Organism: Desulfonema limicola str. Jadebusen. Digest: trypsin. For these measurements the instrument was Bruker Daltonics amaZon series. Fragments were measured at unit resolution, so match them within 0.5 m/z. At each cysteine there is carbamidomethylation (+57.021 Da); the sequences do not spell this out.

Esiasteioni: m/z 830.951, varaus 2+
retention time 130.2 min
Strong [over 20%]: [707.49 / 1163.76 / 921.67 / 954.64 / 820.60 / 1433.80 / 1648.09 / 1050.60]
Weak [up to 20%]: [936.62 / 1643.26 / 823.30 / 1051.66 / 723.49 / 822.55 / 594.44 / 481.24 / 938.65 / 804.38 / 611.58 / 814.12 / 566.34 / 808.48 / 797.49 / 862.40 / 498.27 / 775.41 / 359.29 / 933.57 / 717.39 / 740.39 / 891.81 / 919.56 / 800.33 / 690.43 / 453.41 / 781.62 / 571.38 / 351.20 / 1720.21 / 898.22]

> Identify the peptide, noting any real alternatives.
1. VQGNVIETLPNAMFK | 99%

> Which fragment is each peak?
481.24,b5-NH3
498.27,b5
594.44,b6-NH3
611.58,b6
690.43,y6-NH3
707.49,y6
717.39,y13++
723.49,b7-NH3
740.39,b7
781.62,y14++
820.60,y7
921.67,y8
936.62,b9-H2O
954.64,b9
1050.60,y9
1163.76,y10
1433.80,y13

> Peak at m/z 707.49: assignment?
It is y6 at m/z 707.49: the last 6 residues (PNAMFK), charge 1+.

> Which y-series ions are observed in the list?
y6, y7, y8, y9, y10, y13 and y14.

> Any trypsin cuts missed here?
No site was missed.

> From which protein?
Translation initiation factor IF-1 (infA, A0A975B4X9), residues 9 to 23.